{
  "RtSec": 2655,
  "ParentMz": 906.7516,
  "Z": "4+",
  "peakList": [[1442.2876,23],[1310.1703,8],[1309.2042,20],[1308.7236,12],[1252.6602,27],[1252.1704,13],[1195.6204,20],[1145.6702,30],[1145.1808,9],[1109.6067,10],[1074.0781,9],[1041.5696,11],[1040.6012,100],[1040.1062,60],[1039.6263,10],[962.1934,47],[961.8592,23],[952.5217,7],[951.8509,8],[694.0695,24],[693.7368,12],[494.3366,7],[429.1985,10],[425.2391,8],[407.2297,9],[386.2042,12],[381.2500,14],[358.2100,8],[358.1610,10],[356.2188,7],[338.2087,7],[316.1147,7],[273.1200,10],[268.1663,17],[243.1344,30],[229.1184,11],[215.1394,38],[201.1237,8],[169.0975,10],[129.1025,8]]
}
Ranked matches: {"EILSAGGIPAVIIGDAPGIKDKDAMAEEGLGYVLIK": "highly likely, 90%"}
Modified residues: none
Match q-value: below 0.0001
Source protein: F420-dependent methylenetetrahydromethanopterin dehydrogenase (mtd, Q6M099)
Protein positions: 81-116
Taxon: Methanococcus maripaludis
Identified fragments: 962.1934 = y(28)+++ 13C; 215.1394 = a(2)+; 243.1344 = b(2)+; 961.8592 = y(28)+++; 1442.2876 = y(28)++; 1195.6204 = y(23)++; 268.1663 = int GIP; 381.2500 = int IPAV; 1252.1704 = y(24)++; 1109.6067 = y(21)++; 273.1200 = int SAGG; 429.1985 = int EEGL; 1074.0781 = y(20)++; 425.2391 = b(4)-H2O+; 129.1025 = y(1)-H2O+; 494.3366 = int PAVII; 356.2188 = b(3)+; 338.2087 = b(3)-H2O+; 316.1147 = int EEG

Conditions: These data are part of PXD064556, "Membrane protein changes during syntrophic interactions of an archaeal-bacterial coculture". Species in the dataset: Nitratidesulfovibrio vulgaris str. Hildenborough and Methanococcus maripaludis S2. Proteolysis: trypsin. Which instrument and fragmentation? Orbitrap Exploris 480 and HCD.